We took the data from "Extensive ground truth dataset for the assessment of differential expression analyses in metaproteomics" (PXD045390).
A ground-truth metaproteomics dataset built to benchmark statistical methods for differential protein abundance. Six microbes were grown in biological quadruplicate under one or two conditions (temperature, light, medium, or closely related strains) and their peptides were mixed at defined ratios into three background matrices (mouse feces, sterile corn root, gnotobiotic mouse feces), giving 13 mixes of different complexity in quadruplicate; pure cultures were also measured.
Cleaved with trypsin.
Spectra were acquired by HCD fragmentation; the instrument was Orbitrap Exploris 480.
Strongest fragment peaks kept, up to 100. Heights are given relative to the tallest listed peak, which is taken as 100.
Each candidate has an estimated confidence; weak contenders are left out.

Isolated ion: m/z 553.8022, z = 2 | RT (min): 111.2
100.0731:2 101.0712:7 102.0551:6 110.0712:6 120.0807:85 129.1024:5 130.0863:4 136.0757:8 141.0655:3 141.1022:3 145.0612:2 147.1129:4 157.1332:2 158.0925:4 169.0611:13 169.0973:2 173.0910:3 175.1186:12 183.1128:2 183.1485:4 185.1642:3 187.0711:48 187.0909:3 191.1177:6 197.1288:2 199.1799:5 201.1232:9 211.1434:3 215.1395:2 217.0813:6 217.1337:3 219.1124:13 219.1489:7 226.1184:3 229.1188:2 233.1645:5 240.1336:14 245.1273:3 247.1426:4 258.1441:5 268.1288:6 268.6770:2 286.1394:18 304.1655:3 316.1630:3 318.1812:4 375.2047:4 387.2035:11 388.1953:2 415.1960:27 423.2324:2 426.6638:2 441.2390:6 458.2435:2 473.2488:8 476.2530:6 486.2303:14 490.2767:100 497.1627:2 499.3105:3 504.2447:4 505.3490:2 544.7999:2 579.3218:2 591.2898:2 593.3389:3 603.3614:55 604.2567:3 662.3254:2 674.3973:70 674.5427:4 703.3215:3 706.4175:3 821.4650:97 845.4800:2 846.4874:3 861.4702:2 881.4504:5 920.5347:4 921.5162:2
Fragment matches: 175.1186 y1 +R | 490.2767 y4 +PFA | 603.3614 y5 +L | 674.3973 y6 +A | 821.4650 y7 +F | 920.5347 y8 +V | 187.0711 b2 +EG | 286.1394 b3 +V | 504.2447 b5 +FA | 158.0925 y1-NH3 | 473.2488 y4-NH3 | 169.0611 b2-H2O | 268.1288 b3-H2O | 415.1960 b4-H2O | 486.2303 b5-H2O | 102.0551 a1 | 258.1441 a3 | 476.2530 a5 | 544.7999 p-H2O 2+ | 183.1485 int LP-CO | 191.1177 int FA-CO | 211.1434 int LP | 217.1337 int PF-CO | 219.1124 int FA | 219.1489 int VF-CO | 245.1273 int PF | 247.1426 int VF | 304.1655 int GVF | 316.1630 int PFA | 318.1812 int VFA | 375.2047 int GVFA | 120.0807 immonium F
Peptide call: EGVFALPFAR (very high, 99%)
PTMs: none; Formula: C53H79N13O13; Calculated monoisotopic mass: 1105.5920 Da; Precursor error: -2.0 ppm; Backbone bonds with an ion: 6 of 9; Measured neutral mass: 1105.590 Da